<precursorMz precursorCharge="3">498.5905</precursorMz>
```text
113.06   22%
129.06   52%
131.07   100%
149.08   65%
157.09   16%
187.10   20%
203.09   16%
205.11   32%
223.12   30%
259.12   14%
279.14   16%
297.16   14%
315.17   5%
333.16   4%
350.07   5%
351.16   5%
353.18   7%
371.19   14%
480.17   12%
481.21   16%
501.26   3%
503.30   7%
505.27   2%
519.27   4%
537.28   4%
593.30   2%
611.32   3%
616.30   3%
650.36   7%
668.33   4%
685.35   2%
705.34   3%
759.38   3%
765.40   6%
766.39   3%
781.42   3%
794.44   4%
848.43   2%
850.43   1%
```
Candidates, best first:
  KKEDDIDFTNLR: 0.90
Elemental formula: C64H104N18O23
Precursor mass error: -1.7 ppm
Cleavages seen: 5 of 11
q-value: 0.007
Source protein: Uncharacterized protein PF3D7_1120000 (PF11_0207, Q8IIG7)
Order not fixed by the main ion series: K1-D4, T9-R12
Peak identities:
  503.30 y4
  650.36 y5
  765.40 y6
  501.26 b4
  616.30 b5

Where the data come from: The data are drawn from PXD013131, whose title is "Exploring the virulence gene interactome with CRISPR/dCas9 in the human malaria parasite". The origin of the sample is Plasmodium falciparum 3D7. The sample: strain: 3D7. Proteolytic enzyme: trypsin. Run on Q Exactive HF-X, fragmented with HCD.